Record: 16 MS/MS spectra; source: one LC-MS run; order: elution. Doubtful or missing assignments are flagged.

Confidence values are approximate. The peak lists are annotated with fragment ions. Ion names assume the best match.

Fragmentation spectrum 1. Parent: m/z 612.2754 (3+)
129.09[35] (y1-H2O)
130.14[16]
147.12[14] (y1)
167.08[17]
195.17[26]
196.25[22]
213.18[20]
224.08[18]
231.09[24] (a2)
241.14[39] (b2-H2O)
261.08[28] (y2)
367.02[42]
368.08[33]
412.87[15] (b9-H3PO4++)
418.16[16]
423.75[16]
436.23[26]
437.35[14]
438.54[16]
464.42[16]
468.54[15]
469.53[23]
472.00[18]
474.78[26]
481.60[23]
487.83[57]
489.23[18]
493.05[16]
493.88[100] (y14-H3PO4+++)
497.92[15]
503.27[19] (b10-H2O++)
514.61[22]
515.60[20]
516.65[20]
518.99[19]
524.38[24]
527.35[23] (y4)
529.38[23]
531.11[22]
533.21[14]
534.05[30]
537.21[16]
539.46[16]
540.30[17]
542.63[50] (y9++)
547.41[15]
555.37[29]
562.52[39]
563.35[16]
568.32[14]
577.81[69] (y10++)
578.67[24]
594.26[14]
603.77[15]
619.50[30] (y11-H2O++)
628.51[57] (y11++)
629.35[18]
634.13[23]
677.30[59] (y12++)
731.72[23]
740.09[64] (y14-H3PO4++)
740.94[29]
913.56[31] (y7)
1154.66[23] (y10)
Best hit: EEGS(+79.97)PTAGITERHENK (strong, 95%)
Protein match: Diacylglycerol O-acyltransferase 1 (DGA1, Q08650)

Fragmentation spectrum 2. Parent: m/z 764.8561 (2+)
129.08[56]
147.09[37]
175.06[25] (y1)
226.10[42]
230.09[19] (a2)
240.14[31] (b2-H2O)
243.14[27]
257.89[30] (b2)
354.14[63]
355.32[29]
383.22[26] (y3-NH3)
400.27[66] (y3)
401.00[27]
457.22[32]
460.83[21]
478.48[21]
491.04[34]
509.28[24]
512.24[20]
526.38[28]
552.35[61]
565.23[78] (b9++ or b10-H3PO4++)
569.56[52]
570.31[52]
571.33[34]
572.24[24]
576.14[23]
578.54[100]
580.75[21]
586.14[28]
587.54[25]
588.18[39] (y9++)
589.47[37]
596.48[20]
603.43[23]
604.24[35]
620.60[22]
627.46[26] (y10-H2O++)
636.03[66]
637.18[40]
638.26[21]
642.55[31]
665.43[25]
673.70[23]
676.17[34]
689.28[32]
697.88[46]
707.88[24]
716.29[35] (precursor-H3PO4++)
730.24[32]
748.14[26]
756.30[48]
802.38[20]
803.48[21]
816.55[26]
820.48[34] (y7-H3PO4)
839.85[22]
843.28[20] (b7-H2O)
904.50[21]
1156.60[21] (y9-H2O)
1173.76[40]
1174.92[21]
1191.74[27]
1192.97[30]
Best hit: EQPQQHITS(+79.97)PQR (strong, 85%); EQPQQHIT(+79.97)SPQR (very weak, 15%)
Same sequence; the site is what is uncertain.
Protein match: Uncharacterized transcriptional regulatory protein YLR278C (YLR278C, Q05854)

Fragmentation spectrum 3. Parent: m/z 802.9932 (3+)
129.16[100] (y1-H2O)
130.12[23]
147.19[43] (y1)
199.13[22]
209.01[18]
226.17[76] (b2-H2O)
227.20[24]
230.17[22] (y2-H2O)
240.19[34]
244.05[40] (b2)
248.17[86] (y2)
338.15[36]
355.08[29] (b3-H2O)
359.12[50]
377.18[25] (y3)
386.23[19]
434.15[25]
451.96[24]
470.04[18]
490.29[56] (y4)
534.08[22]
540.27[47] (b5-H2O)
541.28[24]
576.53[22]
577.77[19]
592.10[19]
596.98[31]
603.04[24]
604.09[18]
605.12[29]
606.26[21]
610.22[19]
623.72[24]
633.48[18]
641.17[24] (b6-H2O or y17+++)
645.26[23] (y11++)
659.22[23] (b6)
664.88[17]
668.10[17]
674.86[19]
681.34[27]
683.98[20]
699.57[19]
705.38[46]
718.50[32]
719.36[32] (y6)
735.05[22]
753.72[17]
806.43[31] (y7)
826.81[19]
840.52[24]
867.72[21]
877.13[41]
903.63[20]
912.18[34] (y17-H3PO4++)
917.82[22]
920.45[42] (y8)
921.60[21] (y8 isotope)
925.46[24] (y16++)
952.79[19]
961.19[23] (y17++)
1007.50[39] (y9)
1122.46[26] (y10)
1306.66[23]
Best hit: ENENATSEKDS(+79.97)DSNSNDLETK (weak, 60%); ENENATS(+79.97)EKDSDSNSNDLETK (very weak, 25%); ENENAT(+79.97)SEKDSDSNSNDLETK (very weak, 10%)
Same sequence; the site is what is uncertain.
Protein match: Fork head protein homolog 2 (FKH2, P41813)

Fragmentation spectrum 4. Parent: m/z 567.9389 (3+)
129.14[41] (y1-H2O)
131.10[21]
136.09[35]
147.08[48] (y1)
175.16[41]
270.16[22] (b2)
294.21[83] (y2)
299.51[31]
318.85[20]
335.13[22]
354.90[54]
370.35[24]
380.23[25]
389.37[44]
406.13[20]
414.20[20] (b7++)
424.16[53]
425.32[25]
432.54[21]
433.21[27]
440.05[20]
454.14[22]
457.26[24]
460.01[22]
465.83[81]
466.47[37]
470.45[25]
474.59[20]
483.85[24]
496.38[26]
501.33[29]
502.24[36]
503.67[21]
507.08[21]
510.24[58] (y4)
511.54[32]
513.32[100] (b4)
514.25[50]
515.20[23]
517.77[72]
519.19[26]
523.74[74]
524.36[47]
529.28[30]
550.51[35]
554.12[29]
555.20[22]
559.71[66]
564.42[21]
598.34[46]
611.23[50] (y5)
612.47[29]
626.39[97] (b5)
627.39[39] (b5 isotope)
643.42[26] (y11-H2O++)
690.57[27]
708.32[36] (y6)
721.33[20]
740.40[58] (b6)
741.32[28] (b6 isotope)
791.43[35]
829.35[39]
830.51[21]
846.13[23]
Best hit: LRENLNSS(+79.97)PTSEFK (strong, 85%); LRENLNS(+79.97)SPTSEFK (very weak, 10%)
Same sequence; the site is what is uncertain.
Protein match: DNA polymerase alpha catalytic subunit A (POL1, P13382)

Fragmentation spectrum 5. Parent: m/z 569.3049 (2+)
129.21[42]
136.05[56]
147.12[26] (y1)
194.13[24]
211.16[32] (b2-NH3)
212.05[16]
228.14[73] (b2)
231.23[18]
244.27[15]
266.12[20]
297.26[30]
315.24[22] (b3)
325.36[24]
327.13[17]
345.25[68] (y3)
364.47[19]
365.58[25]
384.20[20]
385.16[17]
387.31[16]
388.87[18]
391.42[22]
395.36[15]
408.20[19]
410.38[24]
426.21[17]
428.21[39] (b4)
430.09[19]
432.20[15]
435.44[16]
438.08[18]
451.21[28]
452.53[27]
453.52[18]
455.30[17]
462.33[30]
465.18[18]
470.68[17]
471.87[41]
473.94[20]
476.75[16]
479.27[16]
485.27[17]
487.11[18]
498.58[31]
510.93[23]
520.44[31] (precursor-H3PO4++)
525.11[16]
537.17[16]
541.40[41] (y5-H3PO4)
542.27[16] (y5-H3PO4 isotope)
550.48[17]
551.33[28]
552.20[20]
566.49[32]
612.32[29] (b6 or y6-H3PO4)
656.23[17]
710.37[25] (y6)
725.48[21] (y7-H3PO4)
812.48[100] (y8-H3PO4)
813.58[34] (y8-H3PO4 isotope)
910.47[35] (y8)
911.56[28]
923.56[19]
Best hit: VQSIAIT(+79.97)PTK (very strong, 98%)
Protein match: Guanine nucleotide exchange factor LTE1 (LTE1, P07866)

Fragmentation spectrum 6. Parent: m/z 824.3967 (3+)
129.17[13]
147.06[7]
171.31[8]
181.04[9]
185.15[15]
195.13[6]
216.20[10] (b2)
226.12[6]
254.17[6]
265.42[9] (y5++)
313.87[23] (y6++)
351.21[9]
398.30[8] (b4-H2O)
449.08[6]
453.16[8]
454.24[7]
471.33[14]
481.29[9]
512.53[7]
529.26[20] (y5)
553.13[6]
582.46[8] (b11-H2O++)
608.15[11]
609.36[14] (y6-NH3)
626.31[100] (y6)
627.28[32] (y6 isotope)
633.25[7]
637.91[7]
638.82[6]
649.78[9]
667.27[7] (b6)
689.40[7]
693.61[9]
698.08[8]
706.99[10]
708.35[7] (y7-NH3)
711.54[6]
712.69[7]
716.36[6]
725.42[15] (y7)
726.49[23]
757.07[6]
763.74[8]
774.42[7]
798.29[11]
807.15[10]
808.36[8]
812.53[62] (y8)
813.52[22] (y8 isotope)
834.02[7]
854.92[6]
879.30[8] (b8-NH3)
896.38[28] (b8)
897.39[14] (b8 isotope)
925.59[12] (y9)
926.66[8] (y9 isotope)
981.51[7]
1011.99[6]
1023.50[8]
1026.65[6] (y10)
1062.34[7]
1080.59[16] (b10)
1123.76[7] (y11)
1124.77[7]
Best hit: TNVTHNNDPSTS(+79.97)PTISVPPGVTR (moderate, 70%); TNVTHNNDPST(+79.97)SPTISVPPGVTR (very weak, 15%); TNVTHNNDPS(+79.97)TSPTISVPPGVTR (very weak, 10%)
Same sequence; the site is what is uncertain.
Protein match: SWI5-dependent HO expression protein 3 (SHE3, P38272)

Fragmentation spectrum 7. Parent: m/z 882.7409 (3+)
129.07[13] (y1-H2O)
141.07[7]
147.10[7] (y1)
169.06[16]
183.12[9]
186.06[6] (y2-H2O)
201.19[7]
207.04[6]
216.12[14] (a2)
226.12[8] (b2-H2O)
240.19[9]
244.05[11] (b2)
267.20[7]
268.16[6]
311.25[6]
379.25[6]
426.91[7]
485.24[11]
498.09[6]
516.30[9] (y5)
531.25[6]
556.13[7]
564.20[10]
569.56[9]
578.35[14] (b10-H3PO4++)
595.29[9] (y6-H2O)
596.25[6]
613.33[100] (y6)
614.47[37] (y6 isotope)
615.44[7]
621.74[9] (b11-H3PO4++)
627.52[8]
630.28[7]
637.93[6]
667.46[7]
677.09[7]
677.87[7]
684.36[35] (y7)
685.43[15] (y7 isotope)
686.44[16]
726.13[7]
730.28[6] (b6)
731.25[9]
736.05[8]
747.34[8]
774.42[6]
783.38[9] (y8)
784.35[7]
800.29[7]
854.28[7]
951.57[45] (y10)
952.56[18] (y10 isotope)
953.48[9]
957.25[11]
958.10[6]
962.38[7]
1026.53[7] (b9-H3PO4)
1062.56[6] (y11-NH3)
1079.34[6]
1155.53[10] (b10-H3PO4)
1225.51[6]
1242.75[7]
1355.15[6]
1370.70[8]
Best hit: NESFHDNLS(+79.97)ESQVQPAVAPPNTGK (strong, 85%); NESFHDNLSES(+79.97)QVQPAVAPPNTGK (very weak, 10%)
Same sequence; the site is what is uncertain.
Protein match: Low-affinity glucose transporter HXT1 (HXT1, P32465)

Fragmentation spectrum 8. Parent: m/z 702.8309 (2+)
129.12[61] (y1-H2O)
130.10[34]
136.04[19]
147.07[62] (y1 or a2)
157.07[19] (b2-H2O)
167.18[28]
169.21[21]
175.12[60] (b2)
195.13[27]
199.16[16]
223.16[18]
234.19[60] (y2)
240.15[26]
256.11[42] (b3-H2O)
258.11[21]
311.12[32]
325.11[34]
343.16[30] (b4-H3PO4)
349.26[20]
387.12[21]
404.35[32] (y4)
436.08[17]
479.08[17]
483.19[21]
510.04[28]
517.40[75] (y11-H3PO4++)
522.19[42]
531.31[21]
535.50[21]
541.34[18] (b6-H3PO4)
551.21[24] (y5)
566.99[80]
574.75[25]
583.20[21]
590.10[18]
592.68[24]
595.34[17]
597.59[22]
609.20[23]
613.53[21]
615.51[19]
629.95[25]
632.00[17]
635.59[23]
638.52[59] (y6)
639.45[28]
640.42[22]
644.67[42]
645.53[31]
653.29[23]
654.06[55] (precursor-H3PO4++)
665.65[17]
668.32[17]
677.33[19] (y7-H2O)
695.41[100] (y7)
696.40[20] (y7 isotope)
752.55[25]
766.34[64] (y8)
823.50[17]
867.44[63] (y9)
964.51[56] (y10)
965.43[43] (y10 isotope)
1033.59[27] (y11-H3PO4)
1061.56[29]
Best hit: SSVS(+79.97)PTAGSFGLSK (very strong, 98%)
Protein match: Osmolarity two-component system protein SSK1 (SSK1, Q07084)

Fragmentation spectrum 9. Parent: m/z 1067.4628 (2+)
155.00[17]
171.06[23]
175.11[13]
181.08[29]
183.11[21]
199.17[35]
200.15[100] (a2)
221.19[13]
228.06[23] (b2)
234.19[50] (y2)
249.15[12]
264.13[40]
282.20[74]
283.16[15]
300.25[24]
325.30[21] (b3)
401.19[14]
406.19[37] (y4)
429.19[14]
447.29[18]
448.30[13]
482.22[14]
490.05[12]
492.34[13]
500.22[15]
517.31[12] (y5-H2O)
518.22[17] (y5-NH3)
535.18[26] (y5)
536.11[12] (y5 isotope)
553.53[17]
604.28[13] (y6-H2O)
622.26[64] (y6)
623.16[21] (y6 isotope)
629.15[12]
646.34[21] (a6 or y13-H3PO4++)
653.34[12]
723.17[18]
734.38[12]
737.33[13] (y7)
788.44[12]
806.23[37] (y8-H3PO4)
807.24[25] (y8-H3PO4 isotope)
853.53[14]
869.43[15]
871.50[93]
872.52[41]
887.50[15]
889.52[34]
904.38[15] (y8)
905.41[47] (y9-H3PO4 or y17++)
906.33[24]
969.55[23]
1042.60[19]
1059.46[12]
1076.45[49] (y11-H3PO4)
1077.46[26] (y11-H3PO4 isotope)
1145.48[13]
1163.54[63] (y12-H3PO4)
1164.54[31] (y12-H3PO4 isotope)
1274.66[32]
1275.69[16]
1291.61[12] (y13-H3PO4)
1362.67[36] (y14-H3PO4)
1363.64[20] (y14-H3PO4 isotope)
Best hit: NLPTTFAQSGNVS(+79.97)DSEGDSK (strong, 95%)
Protein match: Uncharacterized protein YIL055C (YIL055C, P40523)

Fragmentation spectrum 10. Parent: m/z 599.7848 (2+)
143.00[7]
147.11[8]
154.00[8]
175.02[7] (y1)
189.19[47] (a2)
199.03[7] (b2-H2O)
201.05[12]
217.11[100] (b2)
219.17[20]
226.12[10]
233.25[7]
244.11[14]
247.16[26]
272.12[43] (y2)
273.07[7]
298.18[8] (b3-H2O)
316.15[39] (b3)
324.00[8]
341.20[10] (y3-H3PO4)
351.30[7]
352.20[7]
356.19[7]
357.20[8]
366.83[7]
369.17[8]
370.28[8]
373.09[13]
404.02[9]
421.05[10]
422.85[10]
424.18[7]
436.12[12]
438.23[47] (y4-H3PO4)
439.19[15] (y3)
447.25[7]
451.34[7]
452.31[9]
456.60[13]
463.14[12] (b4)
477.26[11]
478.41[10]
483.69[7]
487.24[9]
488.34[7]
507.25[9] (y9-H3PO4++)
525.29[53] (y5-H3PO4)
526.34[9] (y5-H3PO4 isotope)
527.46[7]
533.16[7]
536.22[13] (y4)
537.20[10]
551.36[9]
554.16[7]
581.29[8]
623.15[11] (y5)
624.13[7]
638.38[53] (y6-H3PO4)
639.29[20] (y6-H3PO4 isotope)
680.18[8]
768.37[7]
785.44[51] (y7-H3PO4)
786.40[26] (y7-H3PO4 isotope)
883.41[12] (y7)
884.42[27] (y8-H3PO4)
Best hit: SEVFLSPS(+79.97)PR (strong, 95%)
Protein match: G1-specific transcriptional repressor WHI5 (WHI5, Q12416)

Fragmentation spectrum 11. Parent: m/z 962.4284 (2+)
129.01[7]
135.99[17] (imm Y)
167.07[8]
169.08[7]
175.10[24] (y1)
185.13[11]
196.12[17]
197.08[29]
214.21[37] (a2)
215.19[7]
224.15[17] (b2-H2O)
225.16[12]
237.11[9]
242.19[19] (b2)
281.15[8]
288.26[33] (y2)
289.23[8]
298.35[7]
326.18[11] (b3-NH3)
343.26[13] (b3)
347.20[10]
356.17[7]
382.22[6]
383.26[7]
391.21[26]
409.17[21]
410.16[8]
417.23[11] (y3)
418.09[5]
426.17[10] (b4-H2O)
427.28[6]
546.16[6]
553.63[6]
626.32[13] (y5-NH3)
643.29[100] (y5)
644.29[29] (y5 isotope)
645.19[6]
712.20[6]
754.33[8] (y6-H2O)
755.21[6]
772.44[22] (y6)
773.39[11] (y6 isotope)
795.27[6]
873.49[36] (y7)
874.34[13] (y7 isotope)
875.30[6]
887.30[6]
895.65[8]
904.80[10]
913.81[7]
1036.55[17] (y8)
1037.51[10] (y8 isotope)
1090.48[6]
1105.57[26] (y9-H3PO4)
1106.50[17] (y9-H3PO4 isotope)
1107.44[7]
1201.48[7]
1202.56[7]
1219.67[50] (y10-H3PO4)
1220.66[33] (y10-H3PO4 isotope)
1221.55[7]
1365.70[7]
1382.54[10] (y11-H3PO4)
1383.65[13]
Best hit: QLTTYNS(+79.97)YTEPEELR (strong, 90%); QLTTY(+79.97)NSYTEPEELR (very weak, 5%)
Same sequence; the site is what is uncertain.
Protein match: Protein FMP27, mitochondrial (FMP27, Q06179)

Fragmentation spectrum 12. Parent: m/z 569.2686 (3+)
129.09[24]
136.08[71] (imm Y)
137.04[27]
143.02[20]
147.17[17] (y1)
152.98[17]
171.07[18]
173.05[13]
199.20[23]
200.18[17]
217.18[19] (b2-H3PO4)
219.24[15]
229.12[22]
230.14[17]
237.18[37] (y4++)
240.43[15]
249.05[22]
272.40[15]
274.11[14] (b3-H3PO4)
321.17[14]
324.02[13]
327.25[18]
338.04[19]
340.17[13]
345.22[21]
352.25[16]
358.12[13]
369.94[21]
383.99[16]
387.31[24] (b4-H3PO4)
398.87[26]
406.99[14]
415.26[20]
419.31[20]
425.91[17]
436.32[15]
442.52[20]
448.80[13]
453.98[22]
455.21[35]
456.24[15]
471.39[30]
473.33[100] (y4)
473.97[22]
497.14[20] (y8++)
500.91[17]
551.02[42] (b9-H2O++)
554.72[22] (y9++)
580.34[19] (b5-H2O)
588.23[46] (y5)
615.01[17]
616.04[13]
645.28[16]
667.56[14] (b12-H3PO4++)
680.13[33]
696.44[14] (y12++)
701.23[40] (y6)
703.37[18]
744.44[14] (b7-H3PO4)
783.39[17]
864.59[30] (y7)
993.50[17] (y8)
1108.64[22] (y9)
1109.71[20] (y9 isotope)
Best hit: S(+79.97)M(+15.99)GLLDEYIDPTKK (very strong, 99%)
Protein match: Resistance to glucose repression protein 1 (REG1, Q00816)

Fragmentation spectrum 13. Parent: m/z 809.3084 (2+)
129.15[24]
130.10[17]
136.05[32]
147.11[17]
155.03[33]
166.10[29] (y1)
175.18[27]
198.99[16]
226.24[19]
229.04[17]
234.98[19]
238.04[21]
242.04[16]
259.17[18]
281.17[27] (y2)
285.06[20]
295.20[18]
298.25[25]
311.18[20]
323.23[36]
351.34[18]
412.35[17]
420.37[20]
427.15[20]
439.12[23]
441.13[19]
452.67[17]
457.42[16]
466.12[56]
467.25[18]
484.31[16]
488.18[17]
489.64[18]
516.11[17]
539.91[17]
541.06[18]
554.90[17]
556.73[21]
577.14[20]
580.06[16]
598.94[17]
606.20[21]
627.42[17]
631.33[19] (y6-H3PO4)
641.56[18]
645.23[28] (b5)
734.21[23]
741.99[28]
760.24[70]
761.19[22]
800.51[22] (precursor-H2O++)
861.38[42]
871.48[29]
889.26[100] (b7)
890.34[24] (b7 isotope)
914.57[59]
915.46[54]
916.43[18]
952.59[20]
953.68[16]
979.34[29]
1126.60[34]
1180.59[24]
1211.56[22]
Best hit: EREDDDEPAS(+79.97)LDF (very strong, 99%)
Protein match: DNA primase small subunit (PRI1, P10363)

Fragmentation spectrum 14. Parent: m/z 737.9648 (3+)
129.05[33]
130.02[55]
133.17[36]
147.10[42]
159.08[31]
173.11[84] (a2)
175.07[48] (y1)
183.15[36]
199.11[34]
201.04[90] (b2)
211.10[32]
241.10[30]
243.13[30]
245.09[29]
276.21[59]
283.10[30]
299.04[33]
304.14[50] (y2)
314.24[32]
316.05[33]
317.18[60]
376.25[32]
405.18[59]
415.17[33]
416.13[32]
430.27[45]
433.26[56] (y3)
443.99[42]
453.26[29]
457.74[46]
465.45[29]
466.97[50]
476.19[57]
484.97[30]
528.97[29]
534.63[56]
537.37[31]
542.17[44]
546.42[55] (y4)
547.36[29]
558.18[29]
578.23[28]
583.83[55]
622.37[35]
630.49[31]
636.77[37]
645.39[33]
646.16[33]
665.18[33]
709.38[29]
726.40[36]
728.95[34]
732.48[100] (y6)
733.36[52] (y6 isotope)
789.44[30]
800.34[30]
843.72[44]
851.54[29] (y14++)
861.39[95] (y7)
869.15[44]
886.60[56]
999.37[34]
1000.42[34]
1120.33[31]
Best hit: SLFYENS(+79.97)DDAEEGEIEER (weak, 50%); S(+79.97)LFYENSDDAEEGEIEER (weak, 40%); SLFY(+79.97)ENSDDAEEGEIEER (very weak, 5%)
Same sequence; the site is what is uncertain.
Protein match: Inner kinetochore subunit OKP1 (OKP1, P53298)

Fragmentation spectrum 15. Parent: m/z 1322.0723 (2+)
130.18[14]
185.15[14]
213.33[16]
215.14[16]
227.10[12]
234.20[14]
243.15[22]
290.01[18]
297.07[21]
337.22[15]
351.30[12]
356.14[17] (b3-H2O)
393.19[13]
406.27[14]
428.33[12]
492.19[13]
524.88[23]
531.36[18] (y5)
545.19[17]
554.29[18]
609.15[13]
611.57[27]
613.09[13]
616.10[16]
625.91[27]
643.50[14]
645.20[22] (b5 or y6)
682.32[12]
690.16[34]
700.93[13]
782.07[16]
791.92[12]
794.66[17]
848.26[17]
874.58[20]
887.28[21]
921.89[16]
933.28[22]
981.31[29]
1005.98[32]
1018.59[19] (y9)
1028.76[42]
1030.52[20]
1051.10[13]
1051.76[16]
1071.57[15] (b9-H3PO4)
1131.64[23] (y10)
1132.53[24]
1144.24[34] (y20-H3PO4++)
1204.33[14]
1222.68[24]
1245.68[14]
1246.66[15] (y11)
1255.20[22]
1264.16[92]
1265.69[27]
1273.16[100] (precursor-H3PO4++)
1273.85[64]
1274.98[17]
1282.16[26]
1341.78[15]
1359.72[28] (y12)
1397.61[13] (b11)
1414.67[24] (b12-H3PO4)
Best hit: EEDDRLS(+79.97)EDDLDLLMENAGVER (strong, 90%)
Protein match: Transcription elongation factor SPT6 (SPT6, P23615)

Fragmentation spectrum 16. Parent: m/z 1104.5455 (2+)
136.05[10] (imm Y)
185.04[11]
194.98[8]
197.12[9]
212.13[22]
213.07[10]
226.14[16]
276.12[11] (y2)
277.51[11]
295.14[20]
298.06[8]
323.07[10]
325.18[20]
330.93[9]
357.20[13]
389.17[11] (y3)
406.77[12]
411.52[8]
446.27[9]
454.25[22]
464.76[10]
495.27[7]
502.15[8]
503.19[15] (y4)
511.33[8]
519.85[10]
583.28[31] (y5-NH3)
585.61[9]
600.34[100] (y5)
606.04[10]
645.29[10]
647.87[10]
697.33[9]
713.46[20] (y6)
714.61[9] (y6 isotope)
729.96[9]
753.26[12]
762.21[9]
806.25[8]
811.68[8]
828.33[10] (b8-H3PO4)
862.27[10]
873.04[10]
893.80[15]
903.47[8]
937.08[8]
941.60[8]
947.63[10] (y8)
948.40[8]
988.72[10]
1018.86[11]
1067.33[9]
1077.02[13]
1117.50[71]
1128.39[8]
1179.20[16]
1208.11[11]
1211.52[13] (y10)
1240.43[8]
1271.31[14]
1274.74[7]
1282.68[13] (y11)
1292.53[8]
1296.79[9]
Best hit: GYSIS(+79.97)PQIAYTAYLPNLEK (strong, 90%); GYS(+79.97)ISPQIAYTAYLPNLEK (very weak, 5%)
Same sequence; the site is what is uncertain.
Protein match: Transcription factor SFP1 (SFP1, P32432)

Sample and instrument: Taxonomy: Saccharomyces cerevisiae. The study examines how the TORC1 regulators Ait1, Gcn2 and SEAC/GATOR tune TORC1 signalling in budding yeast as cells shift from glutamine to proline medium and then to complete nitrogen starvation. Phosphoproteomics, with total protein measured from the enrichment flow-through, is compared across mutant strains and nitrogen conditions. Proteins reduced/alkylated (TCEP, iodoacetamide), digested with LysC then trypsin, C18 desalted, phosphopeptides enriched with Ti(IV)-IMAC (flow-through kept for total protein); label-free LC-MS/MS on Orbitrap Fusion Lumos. Digestion protease: trypsin. The mass spectrometer used for acquisition was Orbitrap Fusion Lumos. Fragment m/z values are accurate only to about 0.5.